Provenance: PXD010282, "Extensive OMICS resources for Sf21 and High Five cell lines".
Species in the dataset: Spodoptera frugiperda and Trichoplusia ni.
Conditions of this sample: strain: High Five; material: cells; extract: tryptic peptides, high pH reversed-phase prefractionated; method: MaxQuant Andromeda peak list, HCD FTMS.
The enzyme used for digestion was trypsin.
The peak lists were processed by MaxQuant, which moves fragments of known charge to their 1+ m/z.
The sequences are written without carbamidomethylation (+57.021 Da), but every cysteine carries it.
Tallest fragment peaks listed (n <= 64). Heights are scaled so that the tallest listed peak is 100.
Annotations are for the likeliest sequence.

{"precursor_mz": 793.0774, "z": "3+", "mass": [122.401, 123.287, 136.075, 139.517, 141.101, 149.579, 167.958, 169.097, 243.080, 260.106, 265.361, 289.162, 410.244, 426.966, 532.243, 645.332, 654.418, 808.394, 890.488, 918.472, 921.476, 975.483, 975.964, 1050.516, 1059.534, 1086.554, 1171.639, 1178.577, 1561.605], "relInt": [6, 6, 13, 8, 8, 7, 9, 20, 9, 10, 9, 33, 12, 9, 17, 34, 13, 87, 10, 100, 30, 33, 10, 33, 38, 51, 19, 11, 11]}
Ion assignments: y2 (289.162) | y4 (532.243) | y5 (645.332) | y6 (808.394) | y7 (921.476) | y8 (1050.516) | y9 (1178.577) | b8 (918.472) | b10 (1086.554) | internal-AP-CO (141.101) | internal-AP (169.097) | Imm-Y (136.075)
Best match: TRPELYSAPALQELYLQDNR (prob. 90%)
PTMs: none
Precursor mass error: +1.3 ppm
Explained intensity: 67%
Bonds covered: 9 of 19
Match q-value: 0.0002
Protein's organism: Trichoplusia ni
Precursor neutral mass: 2376.210 Da
Order not fixed by the main ion series: T1-A8, P9-A10, Q17-D18, N19-R20